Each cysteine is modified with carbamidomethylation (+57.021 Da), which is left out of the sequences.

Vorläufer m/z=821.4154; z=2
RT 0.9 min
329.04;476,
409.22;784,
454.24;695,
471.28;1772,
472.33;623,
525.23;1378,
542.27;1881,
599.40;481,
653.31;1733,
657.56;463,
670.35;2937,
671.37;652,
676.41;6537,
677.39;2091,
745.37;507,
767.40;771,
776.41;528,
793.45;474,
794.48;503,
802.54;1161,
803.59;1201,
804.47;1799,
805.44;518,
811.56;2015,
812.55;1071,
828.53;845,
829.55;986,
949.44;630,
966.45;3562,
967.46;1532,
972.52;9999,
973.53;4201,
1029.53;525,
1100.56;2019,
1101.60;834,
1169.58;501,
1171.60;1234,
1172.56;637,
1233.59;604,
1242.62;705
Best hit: DNVAAAQPAQPGLFSR - confident
PTMs: none
Chemical formula: C71H112N22O23
Theoretical neutral mass: 1640.8271 Da
Intensity explained: 83%
Bond coverage: 9 of 15
Precursor neutral mass: 1640.816 Da
Residues the ladder does not order: D1-V3, P11-L13, F14-R16
Ion assignments:
mz,ion
972.52,y9
676.41,y6
973.53,y9 isotope
966.45,b10
670.35,b7
677.39,y6 isotope
1100.56,y10
542.27,b6
804.47,y7
471.28,b5
653.31,b7-NH3
967.46,b10 isotope
525.23,b6-NH3
1171.60,y11
1101.60,y10 isotope
409.22,y3
767.40,b8
1242.62,y12
454.24,b5-NH3
671.37,b7 isotope
1172.56,y11 isotope
949.44,b10-NH3
472.33,b5 isotope
1233.59,b13
805.44,y7 isotope
329.04,b3
657.56,y13²⁺

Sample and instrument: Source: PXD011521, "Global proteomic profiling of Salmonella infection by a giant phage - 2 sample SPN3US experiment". Protease: trypsin. Run on LTQ Orbitrap Velos. Fragment tolerance: 0.5 m/z.